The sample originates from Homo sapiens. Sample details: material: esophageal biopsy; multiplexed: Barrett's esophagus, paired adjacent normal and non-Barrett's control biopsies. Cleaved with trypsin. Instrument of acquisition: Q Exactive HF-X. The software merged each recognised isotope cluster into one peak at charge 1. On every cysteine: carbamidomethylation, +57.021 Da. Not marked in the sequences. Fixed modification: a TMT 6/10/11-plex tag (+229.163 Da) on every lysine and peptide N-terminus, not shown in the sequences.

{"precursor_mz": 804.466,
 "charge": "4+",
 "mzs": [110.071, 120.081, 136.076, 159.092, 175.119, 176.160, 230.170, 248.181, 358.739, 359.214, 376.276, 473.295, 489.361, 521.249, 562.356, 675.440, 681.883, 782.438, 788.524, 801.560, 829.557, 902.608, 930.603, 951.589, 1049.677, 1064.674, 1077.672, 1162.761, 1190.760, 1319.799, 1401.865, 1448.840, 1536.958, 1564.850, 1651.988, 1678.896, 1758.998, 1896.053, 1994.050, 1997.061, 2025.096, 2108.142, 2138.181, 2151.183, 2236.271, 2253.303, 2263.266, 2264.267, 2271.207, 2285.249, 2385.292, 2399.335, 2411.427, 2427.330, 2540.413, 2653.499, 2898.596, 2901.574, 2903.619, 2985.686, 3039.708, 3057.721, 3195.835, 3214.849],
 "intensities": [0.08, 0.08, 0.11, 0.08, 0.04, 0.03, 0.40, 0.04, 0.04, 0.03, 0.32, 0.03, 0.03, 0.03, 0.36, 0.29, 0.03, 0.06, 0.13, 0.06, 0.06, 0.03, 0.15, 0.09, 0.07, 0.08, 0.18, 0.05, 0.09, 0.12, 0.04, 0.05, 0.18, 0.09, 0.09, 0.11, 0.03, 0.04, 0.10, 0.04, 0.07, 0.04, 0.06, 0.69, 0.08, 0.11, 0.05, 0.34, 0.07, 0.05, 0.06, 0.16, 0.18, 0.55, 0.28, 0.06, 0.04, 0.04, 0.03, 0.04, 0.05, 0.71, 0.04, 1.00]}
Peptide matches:
1. EKLTFLEEDDKDLYILWK, probability 99%
Formula: C140[13C]16H244N26[15N]4O41 | Theoretical neutral mass: 3213.8348 Da | Share of listed intensity explained: 77% | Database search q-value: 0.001 | From protein: Dipeptidyl peptidase 3 (DPP3, Q9NY33) | Taxon: Homo sapiens | Measured neutral mass: 3213.835 Da | Residues whose order the peaks leave open: K11-D12
Assignments:
y_1 +K	376.276
y_2 +W	562.356
y_3 +L	675.440
y_4 +I	788.524
y_5 +Y	951.589
y_6 +L	1064.674
y_8 +KD	1536.958
y_9 +D	1651.988
y_11 +ED	1896.053
y_12 +E	2025.096
y_13 +L	2138.181
y_14 +F	2285.249
b_1 +E	359.214
b_2(2+) +K	358.739
b_3 +L	829.557
b_4 +T	930.603
b_5 +F	1077.672
b_6 +L	1190.760
b_7 +E	1319.799
b_8 +E	1448.840
b_9(2+) +D	782.438
b_10 +D	1678.896
b_12 +KD	2151.183
b_13 +L	2264.267
b_14 +Y	2427.330
b_15 +I	2540.413
b_16 +L	2653.499
a_3	801.560
a_4	902.608
a_5	1049.677
a_6	1162.761
a_13	2236.271
a_14	2399.335
p	3214.849
internal DK	473.295
Imm-F	120.081
Imm-Y	136.076
Imm-W	159.092
cleaved tag	230.170